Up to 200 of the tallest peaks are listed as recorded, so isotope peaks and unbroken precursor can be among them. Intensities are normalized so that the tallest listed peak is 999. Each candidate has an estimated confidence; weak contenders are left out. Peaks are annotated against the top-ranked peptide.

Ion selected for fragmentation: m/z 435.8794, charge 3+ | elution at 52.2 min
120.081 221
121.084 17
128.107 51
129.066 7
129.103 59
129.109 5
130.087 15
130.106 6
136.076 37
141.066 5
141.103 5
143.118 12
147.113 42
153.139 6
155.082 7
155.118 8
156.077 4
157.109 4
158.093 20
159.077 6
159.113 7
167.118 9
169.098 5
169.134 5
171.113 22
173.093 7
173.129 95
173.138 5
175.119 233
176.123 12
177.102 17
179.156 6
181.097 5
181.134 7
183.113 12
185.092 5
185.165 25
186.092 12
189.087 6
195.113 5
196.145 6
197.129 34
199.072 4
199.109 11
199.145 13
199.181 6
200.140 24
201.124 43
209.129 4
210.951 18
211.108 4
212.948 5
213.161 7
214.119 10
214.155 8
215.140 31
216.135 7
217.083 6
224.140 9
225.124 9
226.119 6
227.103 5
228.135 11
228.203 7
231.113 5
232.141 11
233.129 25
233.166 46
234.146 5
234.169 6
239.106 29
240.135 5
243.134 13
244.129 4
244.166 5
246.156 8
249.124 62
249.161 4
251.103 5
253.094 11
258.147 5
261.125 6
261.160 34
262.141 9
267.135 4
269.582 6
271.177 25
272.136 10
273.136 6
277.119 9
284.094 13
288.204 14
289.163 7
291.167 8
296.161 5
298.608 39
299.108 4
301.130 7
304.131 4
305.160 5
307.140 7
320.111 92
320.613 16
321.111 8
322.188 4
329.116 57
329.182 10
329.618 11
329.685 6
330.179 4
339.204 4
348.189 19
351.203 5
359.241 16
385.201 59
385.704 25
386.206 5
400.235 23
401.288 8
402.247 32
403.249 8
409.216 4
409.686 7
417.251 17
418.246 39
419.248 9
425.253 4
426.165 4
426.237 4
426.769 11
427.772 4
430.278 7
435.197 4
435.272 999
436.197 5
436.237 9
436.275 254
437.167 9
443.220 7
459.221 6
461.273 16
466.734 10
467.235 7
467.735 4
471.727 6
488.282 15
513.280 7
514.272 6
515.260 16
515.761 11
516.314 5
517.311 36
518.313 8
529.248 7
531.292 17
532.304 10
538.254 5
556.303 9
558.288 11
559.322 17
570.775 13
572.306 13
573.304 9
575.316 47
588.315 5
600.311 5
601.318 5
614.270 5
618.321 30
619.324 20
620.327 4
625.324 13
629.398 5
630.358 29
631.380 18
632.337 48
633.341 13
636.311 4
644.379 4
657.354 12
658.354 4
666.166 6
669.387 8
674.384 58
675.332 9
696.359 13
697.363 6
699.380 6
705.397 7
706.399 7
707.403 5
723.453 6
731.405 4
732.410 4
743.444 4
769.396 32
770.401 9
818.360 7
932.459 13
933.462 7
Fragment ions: 175.119 -> y1 +R; 246.156 -> y2 +A; 359.241 -> y3 +L; 430.278 -> y4 +A; 517.311 -> y5 +S; 632.337 -> y6 +D; 769.396 -> y7 +H; 385.201 -> y7 2+; 932.459 -> y8 +Y; 466.734 -> y8 2+; 515.260 -> y9 2+ +P; 277.119 -> b2 +FE; 157.109 -> y1-H2O; 158.093 -> y1-NH3; 570.775 -> y10-H2O 2+; 249.124 -> a2; 120.081 -> Imm-F; 136.076 -> Imm-Y; 121.084 -> Imm-F isotope; 176.123 -> y1 isotope; 385.704 -> y7 2+ isotope; 386.206 -> y7 2+ 2nd isotope; 467.235 -> y8 2+ isotope; 467.735 -> y8 2+ 2nd isotope; 515.761 -> y9 2+ isotope; 518.313 -> y5 isotope; 633.341 -> y6 isotope; 770.401 -> y7 isotope; 933.462 -> y8 isotope
Ranked matches:
  FEPYHDSALAR | 99%
PTMs: none
Theoretical neutral mass: 1304.6149 Da
Mass error: +1.1 ppm
Intensity explained: 22%
Taxon: Homo sapiens

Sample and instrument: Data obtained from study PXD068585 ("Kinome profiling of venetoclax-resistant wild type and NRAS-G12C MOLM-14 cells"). Sample source (organism): Homo sapiens. The study asks how acute myeloid leukemia cells become resistant to venetoclax and gilteritinib, with RAS pathway stimulation as the suspected cause. Kinome profiling by multiplexed kinase inhibitor bead enrichment compared MOLM-14 cells with wild type or G12C-mutant NRAS, either treatment-naive or venetoclax resistant. The sample: strain: MOLM-14; material: cells; genotype: NRAS G12C; extract: multiplexed kinase inhibitor bead enrichment. Digestion of the proteins employed trypsin. Acquired on Q Exactive HF with HCD.